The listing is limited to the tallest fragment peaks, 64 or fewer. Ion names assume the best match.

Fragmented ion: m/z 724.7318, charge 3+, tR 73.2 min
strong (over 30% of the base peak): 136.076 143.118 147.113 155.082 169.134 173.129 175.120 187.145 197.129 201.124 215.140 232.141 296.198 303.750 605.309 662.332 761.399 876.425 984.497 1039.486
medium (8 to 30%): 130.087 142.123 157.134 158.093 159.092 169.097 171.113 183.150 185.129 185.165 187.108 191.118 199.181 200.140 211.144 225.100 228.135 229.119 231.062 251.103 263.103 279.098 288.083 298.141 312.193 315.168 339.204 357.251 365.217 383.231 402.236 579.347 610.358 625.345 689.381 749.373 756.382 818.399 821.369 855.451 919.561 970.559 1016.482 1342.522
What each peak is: 175.12 = y1, 605.31 = y5, 662.33 = y6, 761.40 = y7, 876.43 = y8, 1039.49 = y9, 215.14 = b2, 312.19 = b3, 158.09 = y1-NH3, 197.13 = b2-H2O, 187.15 = a2, 155.08 = internal GP, 169.10 = internal VS-H2O, 173.13 = internal SL-CO, 183.15 = internal LP-CO, 187.11 = internal VS, 200.14 = internal LN-CO, 201.12 = internal SL, 211.14 = internal LP, 228.14 = internal LN, 251.10 = internal YD-CO, 279.10 = internal YD, 296.20 = internal VPV, 315.17 = internal SLN, 383.23 = internal PVVS, 610.36 = internal PVVSLN, 136.08 = Imm-Y
First choice: TLPVPVVSLNIYDVGPTTMR
Match confidence: good
Chemical formula: C98H162N24O29S
Monoisotopic mass: 2171.1660 Da
Precursor mass error: +3.5 ppm

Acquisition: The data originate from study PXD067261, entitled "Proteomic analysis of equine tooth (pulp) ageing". The biological material was derived from Equus caballus. Label-free proteomics of horse cheek tooth dental pulp to characterise protein changes with ageing and dental disease. Teeth came from mature adult, old healthy and diseased (apical infection) horses, with old healthy teeth as age-matched controls for disease. Sample conditions: material: dental pulp of cheek tooth; extract: guanidine hydrochloride extract. Digestion protease: trypsin. Note that the instrument was Q Exactive HF.